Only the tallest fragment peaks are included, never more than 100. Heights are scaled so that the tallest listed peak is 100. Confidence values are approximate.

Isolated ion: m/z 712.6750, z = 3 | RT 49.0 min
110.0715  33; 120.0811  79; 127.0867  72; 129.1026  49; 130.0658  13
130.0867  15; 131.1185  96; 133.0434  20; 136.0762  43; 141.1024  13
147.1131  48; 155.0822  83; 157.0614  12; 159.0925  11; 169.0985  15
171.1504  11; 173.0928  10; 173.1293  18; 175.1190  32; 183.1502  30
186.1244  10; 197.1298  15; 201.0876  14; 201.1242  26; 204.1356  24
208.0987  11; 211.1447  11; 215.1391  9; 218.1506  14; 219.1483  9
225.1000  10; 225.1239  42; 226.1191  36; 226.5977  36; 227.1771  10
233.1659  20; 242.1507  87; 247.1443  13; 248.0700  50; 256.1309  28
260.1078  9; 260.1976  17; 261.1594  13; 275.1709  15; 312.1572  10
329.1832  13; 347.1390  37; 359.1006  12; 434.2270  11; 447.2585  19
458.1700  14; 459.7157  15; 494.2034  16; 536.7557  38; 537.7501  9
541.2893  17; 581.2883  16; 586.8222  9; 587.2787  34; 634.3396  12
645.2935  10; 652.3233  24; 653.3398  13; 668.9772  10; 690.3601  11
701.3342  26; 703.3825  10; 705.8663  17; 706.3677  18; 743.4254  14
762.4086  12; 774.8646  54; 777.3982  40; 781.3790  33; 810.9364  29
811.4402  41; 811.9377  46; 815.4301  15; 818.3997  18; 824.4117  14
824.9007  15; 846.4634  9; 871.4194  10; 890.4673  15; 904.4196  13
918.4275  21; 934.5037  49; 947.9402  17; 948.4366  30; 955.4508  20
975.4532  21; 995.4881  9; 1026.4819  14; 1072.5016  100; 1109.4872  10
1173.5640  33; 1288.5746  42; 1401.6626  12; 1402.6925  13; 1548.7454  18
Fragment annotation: y1 at 175.1190, y5 at 581.2883, y6 at 652.3233, y7 at 781.3790, y8 at 918.4275, y8++ at 459.7157, y9 at 975.4532, y10 at 1072.5016, y10++ at 536.7557, y11 at 1173.5640, y11++ at 587.2787, y12 at 1288.5746, y13 at 1401.6626, y13++ at 701.3342, y14 at 1548.7454, y14++ at 774.8646, y15++ at 824.4117, y16++ at 904.4196, y17++ at 947.9402, b2 at 242.1507, b3 at 329.1832, b2-NH3 at 225.1239, b3-NH3 at 312.1572, b16-H2O++ at 871.4194, int TPG at 256.1309, int GAM at 260.1078, int SC(cam)V at 347.1390, imm H at 110.0715, imm F at 120.0811, imm C(cam) at 133.0434, y17++ iso1 at 948.4366
Putative peptide: LQSC(cam)VFLDTPGHEAFGAMR (confidence 99%)
Molecular formula: C93H142N26O28S2
Theoretical neutral mass: 2134.9928 Da
Precursor error: +4.8 ppm
Intensity explained: 39%

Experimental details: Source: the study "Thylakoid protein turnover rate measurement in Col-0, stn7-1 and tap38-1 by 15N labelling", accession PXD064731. The sample derives from Arabidopsis thaliana. Proteins were cut into peptides with trypsin. Fragment spectra were generated by HCD and measured on Orbitrap Exploris 240.